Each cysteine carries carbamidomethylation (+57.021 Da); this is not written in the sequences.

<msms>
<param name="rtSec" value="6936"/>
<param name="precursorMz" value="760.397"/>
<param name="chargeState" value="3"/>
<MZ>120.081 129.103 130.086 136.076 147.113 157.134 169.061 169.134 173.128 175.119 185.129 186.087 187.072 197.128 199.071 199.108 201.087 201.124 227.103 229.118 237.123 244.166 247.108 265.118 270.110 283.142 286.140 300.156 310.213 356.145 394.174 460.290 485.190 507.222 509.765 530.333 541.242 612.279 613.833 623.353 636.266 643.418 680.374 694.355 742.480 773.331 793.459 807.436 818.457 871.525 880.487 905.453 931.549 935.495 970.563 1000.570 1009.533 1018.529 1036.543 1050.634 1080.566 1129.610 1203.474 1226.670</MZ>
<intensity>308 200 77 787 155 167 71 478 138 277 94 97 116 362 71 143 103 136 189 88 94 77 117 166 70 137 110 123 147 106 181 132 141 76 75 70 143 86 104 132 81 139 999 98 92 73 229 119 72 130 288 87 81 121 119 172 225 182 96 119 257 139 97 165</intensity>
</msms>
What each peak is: 136.076 = immonium Y; 175.119 = y1; 286.140 = b3; 460.290 = y4; 509.765 = b10-H2O(2+); 623.353 = y5; 680.374 = y6; 694.355 = b7; 793.459 = y7; 807.436 = b8; 880.487 = y8; 935.495 = b9; 1009.533 = y9; 1018.529 = b10-H2O; 1036.543 = b10; 1080.566 = y10
Call: IGDIGHTIQTYAESLGYSVVR
Est. probability: 99%
Molecular formula: C101H159N27O33
Calculated monoisotopic mass: 2278.1594 Da
Share of listed intensity explained: 39%
Bonds covered: 13 of 20
Precursor neutral mass: 2278.169 Da

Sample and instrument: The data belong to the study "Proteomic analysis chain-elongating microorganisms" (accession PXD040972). Experimental condition: organism: Clostridium kluyveri-dominated enrichment culture; material: cell pellet; medium: mineral medium. Digest: trypsin. For these measurements the instrument was Q Exactive and fragmentation was done by HCD.